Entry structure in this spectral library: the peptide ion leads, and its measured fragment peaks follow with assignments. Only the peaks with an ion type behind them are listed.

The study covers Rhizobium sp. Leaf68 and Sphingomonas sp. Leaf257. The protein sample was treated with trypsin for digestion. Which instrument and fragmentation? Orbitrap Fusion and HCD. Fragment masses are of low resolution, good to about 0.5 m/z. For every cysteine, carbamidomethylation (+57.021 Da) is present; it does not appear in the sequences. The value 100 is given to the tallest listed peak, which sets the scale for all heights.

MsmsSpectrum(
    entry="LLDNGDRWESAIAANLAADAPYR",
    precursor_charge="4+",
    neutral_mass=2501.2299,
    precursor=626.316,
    mz_array=[175.11, 199.22, 227.18, 418.22, 435.30, 506.32, 507.32, 620.44, 621.31, 622.31, 629.51, 676.85, 686.05, 692.40, 693.43, 712.62, 721.59, 756.78, 763.41, 764.39, 814.21, 870.68, 876.44],
    intensity_array=[15, 24, 13, 13, 38, 100, 33, 40, 71, 20, 58, 9, 33, 93, 28, 10, 43, 12, 54, 21, 16, 10, 9],
    annotation=["y1", "a2", "b2", "y3-17", "y3", "y4", "y4 13C", "b11-18(2+)", "y5", "y5 13C", "b11(2+)", "b12-18(2+)", "b12(2+)", "y6", "y6 13C", "b13-18(2+)", "b13(2+)", "b14(2+)", "y7", "y7 13C", "b15(2+)", "b16(2+)", "y8"]
)
How sure: 99%

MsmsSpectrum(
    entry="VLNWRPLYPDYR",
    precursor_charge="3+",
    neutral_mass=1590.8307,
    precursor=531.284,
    mz_array=[136.03, 157.06, 175.07, 185.12, 213.14, 275.54, 338.16, 513.28, 540.34, 550.29, 633.41, 681.83, 690.48, 747.00, 923.39, 1042.59, 1043.62],
    intensity_array=[9, 5, 13, 40, 11, 9, 100, 5, 8, 14, 9, 9, 67, 37, 10, 34, 9],
    annotation=["imm Y", "y1-18", "y1", "a2", "b2", "y4(2+)", "y2", "b4", "y8(2+)", "y4", "y9(2+)", "y10-17(2+) or y10-18(2+)", "y10(2+)", "y11(2+)", "y7", "b8", "b8 13C"]
)
How sure: 99%

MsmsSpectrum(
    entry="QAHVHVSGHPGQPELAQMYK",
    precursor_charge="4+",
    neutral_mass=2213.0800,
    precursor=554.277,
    mz_array=[129.06, 147.17, 172.05, 287.10, 310.18, 418.18, 441.32, 490.27, 569.24, 609.62, 631.41, 640.31, 655.38, 753.45, 882.49, 936.46, 979.47, 980.39],
    intensity_array=[37, 34, 22, 25, 28, 21, 33, 41, 26, 100, 23, 56, 21, 65, 22, 33, 60, 30],
    annotation=["y1-18", "y1", "a2", "b5(2+)", "y2", "b4-18", "y3", "y8(2+)", "y4", "b12-18(2+)", "y11(2+)", "y5", "b6-17", "y6", "y7", "b9-17", "y8", "y8 13C"]
)
How sure: 99%

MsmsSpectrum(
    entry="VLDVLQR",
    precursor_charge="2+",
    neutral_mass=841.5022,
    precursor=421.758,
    mz_array=[158.14, 175.15, 185.17, 213.18, 286.13, 303.12, 328.15, 416.30, 515.34, 516.18, 612.35, 613.30, 630.37, 631.28, 743.48, 744.44],
    intensity_array=[2, 18, 70, 15, 8, 7, 12, 19, 40, 6, 3, 4, 100, 12, 19, 2],
    annotation=["y1-17", "y1", "a2", "b2", "y2-17", "y2", "b3", "y3", "y4", "y4 13C", "y5-18", "y5-17", "y5", "y5 13C", "y6", "y6 13C"]
)
How sure: 99%